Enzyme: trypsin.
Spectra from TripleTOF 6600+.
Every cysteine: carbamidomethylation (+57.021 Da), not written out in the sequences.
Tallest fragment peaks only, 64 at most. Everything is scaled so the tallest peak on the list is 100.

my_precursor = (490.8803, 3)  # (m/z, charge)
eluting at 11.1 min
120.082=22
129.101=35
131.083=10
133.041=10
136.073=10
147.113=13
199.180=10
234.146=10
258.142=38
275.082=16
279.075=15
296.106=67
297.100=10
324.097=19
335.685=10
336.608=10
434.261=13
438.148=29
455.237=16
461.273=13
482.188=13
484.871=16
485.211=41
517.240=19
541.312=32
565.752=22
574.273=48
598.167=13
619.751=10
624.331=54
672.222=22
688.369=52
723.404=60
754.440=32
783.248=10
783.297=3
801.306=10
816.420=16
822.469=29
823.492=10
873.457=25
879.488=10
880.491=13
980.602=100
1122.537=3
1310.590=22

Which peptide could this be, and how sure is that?
CYNCGQFGHISK
Match confidence: near certain

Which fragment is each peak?
147.11	y1
234.15	y2
541.31	y5
688.37	y6
816.42	y7
873.46	y8
517.24	y9++
574.27	y10++
1310.59	y11
324.10	b2
438.15	b3
598.17	b4
783.25	b6
129.10	y1-H2O
335.69	y6-H2O++
565.75	y10-NH3++
133.04	a1
296.11	a2
484.87	precursor-H2O+++
485.21	precursor-NH3+++
275.08	int(NC)
455.24	int(FGHI)
120.08	immonium F
136.07	immonium Y

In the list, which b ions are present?
b2, b3, b4 and b6.

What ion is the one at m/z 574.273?
What appears at m/z 574.273 is y10++, namely the last 10 residues (NCGQFGHISK), charge 2+.